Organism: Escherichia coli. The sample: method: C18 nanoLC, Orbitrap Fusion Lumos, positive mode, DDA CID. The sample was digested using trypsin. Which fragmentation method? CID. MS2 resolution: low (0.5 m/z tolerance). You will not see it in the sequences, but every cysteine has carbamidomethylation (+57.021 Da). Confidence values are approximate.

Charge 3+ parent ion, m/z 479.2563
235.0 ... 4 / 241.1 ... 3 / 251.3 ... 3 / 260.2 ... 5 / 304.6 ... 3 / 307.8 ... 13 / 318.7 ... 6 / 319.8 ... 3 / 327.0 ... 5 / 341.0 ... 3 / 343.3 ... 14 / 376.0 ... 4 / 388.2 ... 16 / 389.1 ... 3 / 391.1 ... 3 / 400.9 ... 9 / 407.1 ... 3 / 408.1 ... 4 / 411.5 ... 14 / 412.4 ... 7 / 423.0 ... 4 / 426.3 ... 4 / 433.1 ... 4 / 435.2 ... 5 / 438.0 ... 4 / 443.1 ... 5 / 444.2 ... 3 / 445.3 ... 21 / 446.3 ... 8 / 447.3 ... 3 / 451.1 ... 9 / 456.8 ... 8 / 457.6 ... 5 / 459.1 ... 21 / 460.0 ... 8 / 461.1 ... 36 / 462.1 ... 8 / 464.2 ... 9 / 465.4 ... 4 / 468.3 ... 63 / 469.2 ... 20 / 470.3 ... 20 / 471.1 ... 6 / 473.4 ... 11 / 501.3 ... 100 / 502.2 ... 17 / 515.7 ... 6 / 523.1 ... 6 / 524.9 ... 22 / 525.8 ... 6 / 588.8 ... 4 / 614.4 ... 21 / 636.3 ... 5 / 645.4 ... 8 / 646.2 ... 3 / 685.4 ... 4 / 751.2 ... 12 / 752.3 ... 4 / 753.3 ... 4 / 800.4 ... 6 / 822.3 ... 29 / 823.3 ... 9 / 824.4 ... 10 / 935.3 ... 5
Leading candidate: DM[Oxidation]M[Oxidation]LLDALIQLK (confidence 99%)
Mods: oxidation on M2 and oxidation on M3
Monoisotopic mass: 1434.7462 Da
Backbone bonds with an ion: 8 of 11
Protein: Succinate dehydrogenase iron-sulfur subunit (sdhB, P07014)
Protein positions: 32-43
Protein's organism: Escherichia coli
Identified fragments: 235.0 (a2), 260.2 (y2), 307.8 (y5²⁺), 343.3 (y6²⁺), 388.2 (y3), 389.1 (y3 13C), 400.9 (y7²⁺), 411.5 (b7²⁺), 459.1 (b8-H2O²⁺), 468.3 (b8²⁺), 473.4 (prec-H2O³⁺), 501.3 (y4), 502.2 (y4 13C), 523.1 (b4), 524.9 (b9²⁺), 588.8 (b10²⁺), 614.4 (y5), 645.4 (b11²⁺), 685.4 (y6), 751.2 (b6), 752.3 (b6 13C), 800.4 (y7), 822.3 (b7), 823.3 (b7 13C), 935.3 (b8)